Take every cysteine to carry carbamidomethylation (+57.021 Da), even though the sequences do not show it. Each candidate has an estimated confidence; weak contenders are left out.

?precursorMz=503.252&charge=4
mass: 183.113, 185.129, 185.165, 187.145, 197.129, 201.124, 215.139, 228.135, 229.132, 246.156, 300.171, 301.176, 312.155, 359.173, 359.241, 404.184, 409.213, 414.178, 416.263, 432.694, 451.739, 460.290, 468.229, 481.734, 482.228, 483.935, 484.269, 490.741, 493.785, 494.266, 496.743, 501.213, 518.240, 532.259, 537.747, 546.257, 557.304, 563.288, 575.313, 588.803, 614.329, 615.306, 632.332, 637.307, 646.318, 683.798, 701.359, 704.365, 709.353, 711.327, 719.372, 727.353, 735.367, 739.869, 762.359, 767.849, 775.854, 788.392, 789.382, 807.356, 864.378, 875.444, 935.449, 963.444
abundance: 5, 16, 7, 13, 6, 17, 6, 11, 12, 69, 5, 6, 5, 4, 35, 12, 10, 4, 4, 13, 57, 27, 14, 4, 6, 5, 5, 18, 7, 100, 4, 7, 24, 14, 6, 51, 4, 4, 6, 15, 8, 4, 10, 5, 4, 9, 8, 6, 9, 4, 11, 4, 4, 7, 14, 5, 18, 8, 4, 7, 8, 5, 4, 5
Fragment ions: [(246.156, "y2 +AR"), (359.241, "y3 +L"), (460.290, "y4 +T"), (575.313, "y5 +D"), (632.332, "y6 +G"), (719.372, "y7 +S"), (185.129, "b2 +AI"), (807.356, "b7"), (864.378, "b8 +G"), (963.444, "b9 +V"), (229.132, "y2-NH3"), (557.304, "y5-H2O"), (614.329, "y6-H2O"), (615.306, "y6-NH3"), (701.359, "y7-H2O"), (788.392, "y8-H2O"), (789.382, "y8-NH3"), (451.739, "y9-NH3++"), (935.449, "a9")]
Top hit: AIVQLEDGVQISSGDTLAR plus a calcium ion in place of two protons (+37.947 Da), site not determined
Probability correct: 0.90
Other possibilities: none found
Measured neutral mass: 2008.979 Da

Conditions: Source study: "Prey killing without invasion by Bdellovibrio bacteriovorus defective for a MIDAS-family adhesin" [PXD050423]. Proteomics of empty E. coli prey bdelloplasts left after predation by a Bdellovibrio bacteriovorus mutant lacking the MIDAS adhesin gene bd0875. The aim was to show that predator proteins secreted during failed invasion remain in the dead prey. A single enriched sample was analysed. The sample: organism: Escherichia coli prey with Bdellovibrio bacteriovorus predator; strain: B. bacteriovorus HD100 Δbd0875 on E. coli S17-1; material: empty bdelloplasts enriched by Percoll gradient; genotype: predator deletion of bd0875 (MIDAS adhesin). enzyme=trypsin. Mass spectrometer Q Exactive, fragmentation HCD.